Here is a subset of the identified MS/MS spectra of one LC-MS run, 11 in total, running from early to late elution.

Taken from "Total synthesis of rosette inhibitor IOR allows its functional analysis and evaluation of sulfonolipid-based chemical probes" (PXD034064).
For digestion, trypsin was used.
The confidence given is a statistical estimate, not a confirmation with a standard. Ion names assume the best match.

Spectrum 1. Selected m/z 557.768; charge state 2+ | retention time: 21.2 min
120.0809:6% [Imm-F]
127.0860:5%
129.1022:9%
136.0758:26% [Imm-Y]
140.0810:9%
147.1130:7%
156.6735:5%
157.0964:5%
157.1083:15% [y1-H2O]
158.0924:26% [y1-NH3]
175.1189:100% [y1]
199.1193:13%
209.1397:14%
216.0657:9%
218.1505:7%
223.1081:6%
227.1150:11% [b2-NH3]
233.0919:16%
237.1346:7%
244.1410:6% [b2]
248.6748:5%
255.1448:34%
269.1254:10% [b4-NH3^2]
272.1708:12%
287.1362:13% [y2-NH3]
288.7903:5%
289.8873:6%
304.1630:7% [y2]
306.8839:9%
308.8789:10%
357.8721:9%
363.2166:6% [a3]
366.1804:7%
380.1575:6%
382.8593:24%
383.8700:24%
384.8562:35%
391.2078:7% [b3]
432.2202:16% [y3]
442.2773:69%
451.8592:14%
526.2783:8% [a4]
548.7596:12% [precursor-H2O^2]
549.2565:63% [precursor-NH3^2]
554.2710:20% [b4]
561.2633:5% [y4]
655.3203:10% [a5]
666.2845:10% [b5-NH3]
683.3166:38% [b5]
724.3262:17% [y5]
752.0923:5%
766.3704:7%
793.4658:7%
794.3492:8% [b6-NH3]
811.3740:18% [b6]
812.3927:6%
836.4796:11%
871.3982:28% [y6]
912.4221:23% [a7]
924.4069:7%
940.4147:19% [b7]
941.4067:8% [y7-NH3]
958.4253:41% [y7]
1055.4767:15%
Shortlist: {"RSFYEQER": "firm"}
Protein's organism: Salpingoeca rosetta | Order not fixed by the main ion series: none

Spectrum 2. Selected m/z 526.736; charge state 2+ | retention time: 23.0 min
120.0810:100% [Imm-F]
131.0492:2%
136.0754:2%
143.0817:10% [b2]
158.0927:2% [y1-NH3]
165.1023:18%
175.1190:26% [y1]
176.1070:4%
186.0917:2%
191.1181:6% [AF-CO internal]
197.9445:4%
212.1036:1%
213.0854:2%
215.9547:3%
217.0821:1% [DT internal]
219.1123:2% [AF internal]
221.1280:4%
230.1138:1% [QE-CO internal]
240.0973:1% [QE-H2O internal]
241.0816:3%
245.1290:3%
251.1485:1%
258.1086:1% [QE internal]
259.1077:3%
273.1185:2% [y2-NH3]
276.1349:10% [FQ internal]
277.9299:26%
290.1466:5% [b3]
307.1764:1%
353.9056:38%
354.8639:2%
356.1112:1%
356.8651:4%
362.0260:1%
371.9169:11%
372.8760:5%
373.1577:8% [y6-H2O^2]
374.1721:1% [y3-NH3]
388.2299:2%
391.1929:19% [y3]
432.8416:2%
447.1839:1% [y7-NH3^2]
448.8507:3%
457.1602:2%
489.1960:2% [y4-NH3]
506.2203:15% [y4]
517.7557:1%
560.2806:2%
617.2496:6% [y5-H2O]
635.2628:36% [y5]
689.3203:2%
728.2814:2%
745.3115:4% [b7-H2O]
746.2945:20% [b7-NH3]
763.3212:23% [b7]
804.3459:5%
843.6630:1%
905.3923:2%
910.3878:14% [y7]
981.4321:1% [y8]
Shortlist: {"AAFQEDTDR": "firm"}
Protein's organism: Salpingoeca rosetta | Order not fixed by the main ion series: none

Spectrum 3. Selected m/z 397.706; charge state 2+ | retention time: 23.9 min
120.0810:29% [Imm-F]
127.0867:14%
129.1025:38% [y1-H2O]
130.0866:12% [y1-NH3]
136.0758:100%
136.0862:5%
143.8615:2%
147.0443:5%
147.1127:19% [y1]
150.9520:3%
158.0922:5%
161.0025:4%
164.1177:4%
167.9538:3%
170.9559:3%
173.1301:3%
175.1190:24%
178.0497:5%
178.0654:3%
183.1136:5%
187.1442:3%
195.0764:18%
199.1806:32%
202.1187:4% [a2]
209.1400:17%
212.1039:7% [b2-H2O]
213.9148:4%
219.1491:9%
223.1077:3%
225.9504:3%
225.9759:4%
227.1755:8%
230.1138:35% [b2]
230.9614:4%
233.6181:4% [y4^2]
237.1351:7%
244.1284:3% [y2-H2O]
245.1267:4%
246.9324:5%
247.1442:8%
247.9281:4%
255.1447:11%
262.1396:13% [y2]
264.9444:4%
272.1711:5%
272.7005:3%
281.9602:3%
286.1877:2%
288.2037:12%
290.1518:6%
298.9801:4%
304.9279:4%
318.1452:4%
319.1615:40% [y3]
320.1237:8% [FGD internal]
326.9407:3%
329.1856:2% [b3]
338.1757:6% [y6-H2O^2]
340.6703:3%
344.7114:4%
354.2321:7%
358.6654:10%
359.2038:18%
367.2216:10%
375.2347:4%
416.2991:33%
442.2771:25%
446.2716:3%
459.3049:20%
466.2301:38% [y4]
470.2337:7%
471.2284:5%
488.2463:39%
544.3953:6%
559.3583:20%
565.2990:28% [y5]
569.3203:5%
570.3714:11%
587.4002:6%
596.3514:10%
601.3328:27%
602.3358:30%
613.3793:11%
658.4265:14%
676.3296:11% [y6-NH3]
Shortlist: {"TQVFGDK": "good"}
Protein's organism: Salpingoeca rosetta | Order not fixed by the main ion series: T1-Q2

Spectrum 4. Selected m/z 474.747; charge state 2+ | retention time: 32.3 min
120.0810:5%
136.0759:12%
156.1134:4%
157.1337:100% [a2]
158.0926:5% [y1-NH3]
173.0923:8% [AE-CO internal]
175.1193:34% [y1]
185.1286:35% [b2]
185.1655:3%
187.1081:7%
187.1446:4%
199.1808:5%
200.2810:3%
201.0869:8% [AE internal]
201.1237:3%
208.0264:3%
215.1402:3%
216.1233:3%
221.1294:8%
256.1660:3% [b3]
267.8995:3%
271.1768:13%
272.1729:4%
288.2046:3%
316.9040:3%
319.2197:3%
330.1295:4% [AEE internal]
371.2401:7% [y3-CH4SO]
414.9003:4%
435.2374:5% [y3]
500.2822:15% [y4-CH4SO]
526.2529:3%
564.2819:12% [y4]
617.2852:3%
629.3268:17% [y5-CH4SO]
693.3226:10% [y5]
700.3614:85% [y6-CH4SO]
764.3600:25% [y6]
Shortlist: {"AIAEEIM(ox)R": "good"}
Protein's organism: Salpingoeca rosetta | Order not fixed by the main ion series: A1-I2, I6-M7

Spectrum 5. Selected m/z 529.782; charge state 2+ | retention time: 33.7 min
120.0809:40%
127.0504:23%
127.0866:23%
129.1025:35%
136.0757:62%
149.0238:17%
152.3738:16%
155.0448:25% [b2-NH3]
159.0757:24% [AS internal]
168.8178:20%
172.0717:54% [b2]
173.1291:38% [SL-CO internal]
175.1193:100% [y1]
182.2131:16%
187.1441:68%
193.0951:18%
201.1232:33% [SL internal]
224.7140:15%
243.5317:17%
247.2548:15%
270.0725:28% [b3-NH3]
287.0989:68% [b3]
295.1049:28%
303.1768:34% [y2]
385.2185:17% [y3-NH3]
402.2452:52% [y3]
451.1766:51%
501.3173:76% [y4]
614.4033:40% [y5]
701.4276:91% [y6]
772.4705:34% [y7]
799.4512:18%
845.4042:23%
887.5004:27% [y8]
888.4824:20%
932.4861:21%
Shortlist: {"GNDASLVVQR": "firm"}
Protein's organism: Salpingoeca rosetta | Order not fixed by the main ion series: G1-N2

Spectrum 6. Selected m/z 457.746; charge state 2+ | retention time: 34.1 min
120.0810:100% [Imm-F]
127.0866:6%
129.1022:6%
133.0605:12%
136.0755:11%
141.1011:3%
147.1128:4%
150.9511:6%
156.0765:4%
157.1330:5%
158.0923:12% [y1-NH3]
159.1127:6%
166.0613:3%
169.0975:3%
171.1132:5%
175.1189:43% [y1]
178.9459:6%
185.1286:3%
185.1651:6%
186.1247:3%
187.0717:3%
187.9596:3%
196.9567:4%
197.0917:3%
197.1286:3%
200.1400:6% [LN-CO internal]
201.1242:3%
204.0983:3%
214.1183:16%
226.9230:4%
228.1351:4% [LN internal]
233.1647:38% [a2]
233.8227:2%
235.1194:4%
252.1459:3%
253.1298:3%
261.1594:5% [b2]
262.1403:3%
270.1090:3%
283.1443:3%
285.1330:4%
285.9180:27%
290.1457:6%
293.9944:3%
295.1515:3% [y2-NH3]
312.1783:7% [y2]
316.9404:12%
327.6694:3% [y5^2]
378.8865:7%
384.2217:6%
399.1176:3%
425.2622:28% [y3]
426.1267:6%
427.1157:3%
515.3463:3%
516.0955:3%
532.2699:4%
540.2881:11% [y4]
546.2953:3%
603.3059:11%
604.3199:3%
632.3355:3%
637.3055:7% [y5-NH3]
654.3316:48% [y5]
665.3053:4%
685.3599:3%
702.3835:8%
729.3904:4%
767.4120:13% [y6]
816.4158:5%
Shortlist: {"FLNDLHR": "firm"}
Protein's organism: Salpingoeca rosetta | Order not fixed by the main ion series: none
Further peaks fit a co-eluting peptide: VNVALEDR (2+), giving 214.1183 b2, 290.1457 y2, 384.2217 b4, 532.2699 y4, 603.3059 y5, 816.4158 y7

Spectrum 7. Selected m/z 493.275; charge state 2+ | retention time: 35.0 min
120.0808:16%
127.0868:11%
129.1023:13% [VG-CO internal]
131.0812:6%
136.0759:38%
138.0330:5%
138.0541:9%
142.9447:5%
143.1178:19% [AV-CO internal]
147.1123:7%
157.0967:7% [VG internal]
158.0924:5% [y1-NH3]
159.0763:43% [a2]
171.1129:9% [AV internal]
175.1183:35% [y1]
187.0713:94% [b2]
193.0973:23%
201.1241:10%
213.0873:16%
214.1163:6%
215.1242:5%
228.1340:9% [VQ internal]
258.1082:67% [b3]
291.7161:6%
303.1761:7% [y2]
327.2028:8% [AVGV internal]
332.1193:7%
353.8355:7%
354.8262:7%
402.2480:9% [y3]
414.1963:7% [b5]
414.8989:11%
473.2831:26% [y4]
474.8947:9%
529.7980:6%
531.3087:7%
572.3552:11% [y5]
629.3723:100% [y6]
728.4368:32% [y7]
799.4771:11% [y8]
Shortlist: {"DAAVGVAVQR": "firm"}
Protein's organism: Salpingoeca rosetta | Order not fixed by the main ion series: D1-A2

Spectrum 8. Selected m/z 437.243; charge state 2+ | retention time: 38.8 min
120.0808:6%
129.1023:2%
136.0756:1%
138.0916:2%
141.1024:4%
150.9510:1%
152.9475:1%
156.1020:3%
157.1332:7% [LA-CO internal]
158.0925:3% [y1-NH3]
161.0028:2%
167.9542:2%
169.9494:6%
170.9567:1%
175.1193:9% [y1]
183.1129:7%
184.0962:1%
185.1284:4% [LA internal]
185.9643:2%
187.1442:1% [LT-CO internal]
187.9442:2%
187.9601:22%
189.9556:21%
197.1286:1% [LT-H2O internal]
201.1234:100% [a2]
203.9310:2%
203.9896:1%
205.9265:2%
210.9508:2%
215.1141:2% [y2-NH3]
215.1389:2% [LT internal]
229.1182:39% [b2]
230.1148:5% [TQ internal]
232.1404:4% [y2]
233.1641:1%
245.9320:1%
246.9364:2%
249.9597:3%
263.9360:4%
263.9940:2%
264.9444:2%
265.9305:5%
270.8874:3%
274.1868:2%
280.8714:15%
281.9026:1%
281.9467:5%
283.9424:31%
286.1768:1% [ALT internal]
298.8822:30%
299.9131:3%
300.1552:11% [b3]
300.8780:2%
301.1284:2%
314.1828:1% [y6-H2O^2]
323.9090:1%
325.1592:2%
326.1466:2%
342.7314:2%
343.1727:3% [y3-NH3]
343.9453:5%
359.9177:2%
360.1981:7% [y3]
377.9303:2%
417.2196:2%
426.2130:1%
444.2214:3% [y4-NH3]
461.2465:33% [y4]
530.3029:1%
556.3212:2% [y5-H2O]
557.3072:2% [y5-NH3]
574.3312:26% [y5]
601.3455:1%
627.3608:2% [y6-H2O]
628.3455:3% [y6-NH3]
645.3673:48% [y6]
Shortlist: {"DLALTQGR": "firm"}
Protein's organism: Salpingoeca rosetta | Order not fixed by the main ion series: D1-L2

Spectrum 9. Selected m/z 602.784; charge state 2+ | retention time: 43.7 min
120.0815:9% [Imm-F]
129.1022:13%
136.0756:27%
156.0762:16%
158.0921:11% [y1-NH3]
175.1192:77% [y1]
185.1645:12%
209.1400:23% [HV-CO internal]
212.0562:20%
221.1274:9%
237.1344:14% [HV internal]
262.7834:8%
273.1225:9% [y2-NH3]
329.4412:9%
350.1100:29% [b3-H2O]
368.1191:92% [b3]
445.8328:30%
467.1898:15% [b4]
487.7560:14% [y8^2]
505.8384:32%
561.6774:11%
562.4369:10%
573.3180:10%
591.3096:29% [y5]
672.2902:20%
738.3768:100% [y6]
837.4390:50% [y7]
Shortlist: {"DDHVFTSIDR": "firm"}
Protein's organism: Salpingoeca rosetta | Order not fixed by the main ion series: T6-D9

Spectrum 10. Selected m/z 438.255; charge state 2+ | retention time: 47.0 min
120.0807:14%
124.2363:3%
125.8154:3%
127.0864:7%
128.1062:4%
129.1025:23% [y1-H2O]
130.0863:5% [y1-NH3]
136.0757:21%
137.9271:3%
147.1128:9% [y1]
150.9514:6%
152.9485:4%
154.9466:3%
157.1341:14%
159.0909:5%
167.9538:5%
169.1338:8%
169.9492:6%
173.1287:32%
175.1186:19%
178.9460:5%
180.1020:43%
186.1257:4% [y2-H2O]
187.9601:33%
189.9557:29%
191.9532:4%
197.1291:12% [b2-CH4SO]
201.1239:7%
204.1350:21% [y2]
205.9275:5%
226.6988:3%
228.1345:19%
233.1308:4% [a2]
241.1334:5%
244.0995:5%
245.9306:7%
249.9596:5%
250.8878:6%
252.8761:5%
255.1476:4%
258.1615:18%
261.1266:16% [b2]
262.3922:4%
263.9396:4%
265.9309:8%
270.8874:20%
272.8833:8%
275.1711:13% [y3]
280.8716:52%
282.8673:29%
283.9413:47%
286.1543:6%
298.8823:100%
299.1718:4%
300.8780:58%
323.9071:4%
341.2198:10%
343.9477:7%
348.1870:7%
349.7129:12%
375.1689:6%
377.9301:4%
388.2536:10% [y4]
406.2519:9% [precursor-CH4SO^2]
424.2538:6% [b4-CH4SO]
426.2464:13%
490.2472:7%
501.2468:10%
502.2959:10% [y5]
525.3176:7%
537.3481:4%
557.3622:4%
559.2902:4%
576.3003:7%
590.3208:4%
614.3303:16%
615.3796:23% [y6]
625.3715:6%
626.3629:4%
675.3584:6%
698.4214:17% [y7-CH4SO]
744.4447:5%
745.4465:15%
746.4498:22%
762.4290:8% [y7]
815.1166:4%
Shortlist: {"IM(ox)INLAGK": "good"}
Protein's organism: Salpingoeca rosetta | Order not fixed by the main ion series: none

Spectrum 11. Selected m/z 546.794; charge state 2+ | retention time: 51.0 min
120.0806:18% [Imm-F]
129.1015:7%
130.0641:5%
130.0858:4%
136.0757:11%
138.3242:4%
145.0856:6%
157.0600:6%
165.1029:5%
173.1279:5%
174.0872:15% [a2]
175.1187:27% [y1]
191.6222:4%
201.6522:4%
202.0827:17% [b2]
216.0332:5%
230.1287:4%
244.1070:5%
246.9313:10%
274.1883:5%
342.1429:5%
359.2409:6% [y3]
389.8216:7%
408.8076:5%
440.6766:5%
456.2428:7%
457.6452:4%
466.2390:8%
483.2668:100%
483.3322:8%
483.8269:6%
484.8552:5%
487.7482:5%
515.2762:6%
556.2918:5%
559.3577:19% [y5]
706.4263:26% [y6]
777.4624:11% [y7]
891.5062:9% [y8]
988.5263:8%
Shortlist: {"NSNAFTVAIR": "firm"}
Protein's organism: Salpingoeca rosetta | Order not fixed by the main ion series: N1-S2, T6-V7, A8-I9